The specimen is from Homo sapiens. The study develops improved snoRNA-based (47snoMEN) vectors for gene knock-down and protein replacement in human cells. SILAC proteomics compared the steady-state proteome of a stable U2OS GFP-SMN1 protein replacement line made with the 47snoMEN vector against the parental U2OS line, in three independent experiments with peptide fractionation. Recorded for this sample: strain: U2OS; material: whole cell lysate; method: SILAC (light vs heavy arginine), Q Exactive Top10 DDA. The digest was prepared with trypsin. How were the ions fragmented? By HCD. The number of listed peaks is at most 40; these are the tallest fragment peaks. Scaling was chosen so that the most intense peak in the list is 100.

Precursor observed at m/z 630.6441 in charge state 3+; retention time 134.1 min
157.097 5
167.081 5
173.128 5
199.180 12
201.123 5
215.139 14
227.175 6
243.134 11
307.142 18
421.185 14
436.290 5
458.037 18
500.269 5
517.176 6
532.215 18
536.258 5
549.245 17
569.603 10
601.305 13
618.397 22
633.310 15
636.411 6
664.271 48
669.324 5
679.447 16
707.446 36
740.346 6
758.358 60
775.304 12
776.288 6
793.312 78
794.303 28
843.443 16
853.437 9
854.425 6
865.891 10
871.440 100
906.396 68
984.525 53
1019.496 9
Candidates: {"KLEEEQ[Deamidated]IILEDQNC[Carbamidomethyl]K": "confident, 99%"}
Molecular formula: C79H132N20O31S
Backbone bonds with an ion: 9 of 14
Source protein: Myosin-9 (MYH9, P35579)
Location: 975-989
Species: Homo sapiens
Observed mass: 1888.910 Da
Order not fixed by the main ion series: K1-E4, E5-Q6, C14-K15
What each peak is: 199.18 = II-28 internal; 215.14 = LE-28 internal; 227.18 = II internal; 243.13 = LE internal; 307.14 = y2; 421.19 = y3; 500.27 = b4; 517.18 = EEEQ[Deamidated] internal; 532.22 = y4-17; 549.25 = y4; 664.27 = y5; 740.35 = b6-18; 758.36 = b6; 775.30 = y6-18; 776.29 = y6-17; 793.31 = y6; 843.44 = a7; 853.44 = b7-18; 871.44 = b7; 906.40 = y7; 984.53 = b8